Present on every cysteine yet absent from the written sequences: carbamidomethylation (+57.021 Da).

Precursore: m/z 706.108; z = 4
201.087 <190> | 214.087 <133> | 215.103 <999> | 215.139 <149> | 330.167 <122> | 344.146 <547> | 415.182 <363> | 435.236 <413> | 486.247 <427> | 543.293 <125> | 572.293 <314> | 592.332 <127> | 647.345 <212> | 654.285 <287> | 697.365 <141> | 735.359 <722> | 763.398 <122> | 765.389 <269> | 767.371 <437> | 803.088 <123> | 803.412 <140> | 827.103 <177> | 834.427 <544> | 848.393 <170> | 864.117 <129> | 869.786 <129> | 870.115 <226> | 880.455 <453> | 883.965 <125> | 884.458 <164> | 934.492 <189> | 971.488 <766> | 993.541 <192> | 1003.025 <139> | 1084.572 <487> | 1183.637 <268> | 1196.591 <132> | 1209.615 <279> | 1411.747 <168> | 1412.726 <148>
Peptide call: DVEAITSTHTLQNPMVIHVYHPYR
Estimated confidence: very high, 99%
Molecular formula: C126H193N35O37S | Theoretical neutral mass: 2820.4017 Da | Bond coverage: 16 of 23 | Residues the ladder does not order: D1-V2, T6-T8, L11-Q12, P14-M15, P22-R24
Ion assignments: 435.24 = y3 +PYR; 572.29 = y4 +H; 735.36 = y5 +Y; 834.43 = y6 +V; 971.49 = y7 +H; 486.25 = y7++; 1084.57 = y8 +I; 1183.64 = y9 +V; 592.33 = y9++; 1411.75 = y11 +PM; 763.40 = y12++ +N; 883.97 = y14++ +LQ; 934.49 = y15++ +T; 1003.03 = y16++ +H; 765.39 = y19+++ +TST; 803.09 = y20+++ +I; 869.79 = y22+++ +EA; 215.10 = b2 +DV; 344.15 = b3 +E; 415.18 = b4 +A; 201.09 = internal EA; 215.14 = internal IT; 870.12 = y22+++ isotope
Probable co-eluting peptide: AMSELLINDYSR [z=2] - 654.29 = y5; 767.37 = y6; 880.46 = y7; 993.54 = y8; 1209.62 = y10

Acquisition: Organism: Bombyx mori. Sample conditions: material: whole animal; time: pupa, day 3 post-pupation; stage: pupa. Digestion was done with trypsin. These are HCD spectra acquired on Orbitrap Exploris 480.